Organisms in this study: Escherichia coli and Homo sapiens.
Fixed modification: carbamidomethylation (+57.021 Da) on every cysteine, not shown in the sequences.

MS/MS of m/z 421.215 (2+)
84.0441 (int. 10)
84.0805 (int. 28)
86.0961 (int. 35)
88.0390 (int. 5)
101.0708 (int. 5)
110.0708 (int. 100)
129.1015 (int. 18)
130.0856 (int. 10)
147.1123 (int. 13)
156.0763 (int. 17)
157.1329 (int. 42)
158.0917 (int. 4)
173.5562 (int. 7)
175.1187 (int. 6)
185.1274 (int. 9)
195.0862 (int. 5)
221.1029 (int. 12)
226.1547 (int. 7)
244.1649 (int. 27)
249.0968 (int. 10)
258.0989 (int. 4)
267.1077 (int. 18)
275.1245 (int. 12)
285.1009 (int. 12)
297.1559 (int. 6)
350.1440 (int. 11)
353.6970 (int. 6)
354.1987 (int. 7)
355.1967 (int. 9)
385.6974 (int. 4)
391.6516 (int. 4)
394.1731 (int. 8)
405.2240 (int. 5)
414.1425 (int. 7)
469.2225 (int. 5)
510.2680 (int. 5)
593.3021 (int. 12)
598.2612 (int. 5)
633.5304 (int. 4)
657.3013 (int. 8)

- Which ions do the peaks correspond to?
  immonium H 110.0708, a2 157.1329, immonium L/I 86.0961, immonium K-NH3 84.0805, y2 244.1649, y1-H2O 129.1015, int(HE) 267.1077, y1 147.1123, y5-CH4SO 593.3021, int(M[Oxidation]H) 285.1009, immonium E-H2O 84.0441, int(HE-H2O) 249.0968, y1-NH3 130.0856, b2 185.1274, y3-H2O 355.1967, y5 657.3013, int(M[Oxidation]HE) 414.1425, y2-H2O 226.1547, y6-CH4SO++ 353.6970, y4 510.2680, b5 598.2612, b4 469.2225, b4-CH4SO 405.2240, y6++ 385.6974

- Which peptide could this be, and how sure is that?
  1. ALM[Oxidation]HEPK [99%]

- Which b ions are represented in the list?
  b2, b4 and b5.

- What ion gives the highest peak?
  The identity of the m/z 110.0708 peak is immonium H: the immonium ion of histidine.

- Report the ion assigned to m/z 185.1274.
  The annotation at m/z 185.1274 is b2, which stands for the first 2 residues (AL), charge 1+.

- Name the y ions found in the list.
  y1, y2, y4, y5 and y6.